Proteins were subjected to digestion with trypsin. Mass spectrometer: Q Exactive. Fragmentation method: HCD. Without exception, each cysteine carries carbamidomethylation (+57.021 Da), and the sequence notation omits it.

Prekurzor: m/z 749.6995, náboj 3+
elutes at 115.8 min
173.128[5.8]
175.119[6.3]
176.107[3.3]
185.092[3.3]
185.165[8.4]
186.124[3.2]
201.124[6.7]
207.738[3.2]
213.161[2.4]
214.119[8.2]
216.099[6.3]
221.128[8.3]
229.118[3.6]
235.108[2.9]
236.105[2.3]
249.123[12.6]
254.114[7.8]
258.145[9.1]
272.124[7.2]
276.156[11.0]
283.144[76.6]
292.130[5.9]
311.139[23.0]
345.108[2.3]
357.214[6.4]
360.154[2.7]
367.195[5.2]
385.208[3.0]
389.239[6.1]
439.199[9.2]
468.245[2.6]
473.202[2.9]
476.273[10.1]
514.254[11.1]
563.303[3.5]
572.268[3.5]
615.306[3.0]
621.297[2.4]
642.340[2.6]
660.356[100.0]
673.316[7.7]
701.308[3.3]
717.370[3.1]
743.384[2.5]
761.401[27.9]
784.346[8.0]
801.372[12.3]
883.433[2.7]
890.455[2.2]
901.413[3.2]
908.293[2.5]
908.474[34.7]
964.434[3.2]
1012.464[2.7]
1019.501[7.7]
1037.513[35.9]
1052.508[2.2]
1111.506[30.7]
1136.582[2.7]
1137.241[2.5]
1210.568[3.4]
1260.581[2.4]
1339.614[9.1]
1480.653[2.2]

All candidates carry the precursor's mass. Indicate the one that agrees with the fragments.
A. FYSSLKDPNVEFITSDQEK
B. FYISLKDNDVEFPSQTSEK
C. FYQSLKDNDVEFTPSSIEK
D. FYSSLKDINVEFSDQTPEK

Candidate C: FYQSLKDNDVEFTPSSIEK. Matched b and y fragment ions: 3 for A, 3 for B, 14 for C and 2 for D.

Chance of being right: 99%
Ion assignments:
mz,ion
173.13,int. SL-CO
185.09,int. PS
201.12,int. SL
216.10,int. QS
221.13,int. FT-CO
229.12,int. VE
249.12,int. FT
254.11,int. PSS-H2O
258.15,y2-H2O
272.12,int. PSS
276.16,y2
283.14,a2
292.13,int. YQ
311.14,b2
357.21,int. LKD
385.21,int. PSSI
389.24,y3
439.20,b3
473.20,int. KDND
476.27,y4
514.25,int. PSSIE
563.30,y5
621.30,b5-H2O
642.34,y6-H2O
660.36,y6
761.40,y7
890.46,y8-H2O
908.47,y8
1019.50,y9-H2O
1037.51,y9
1111.51,b9
1136.58,y10
1210.57,b10
1339.61,b11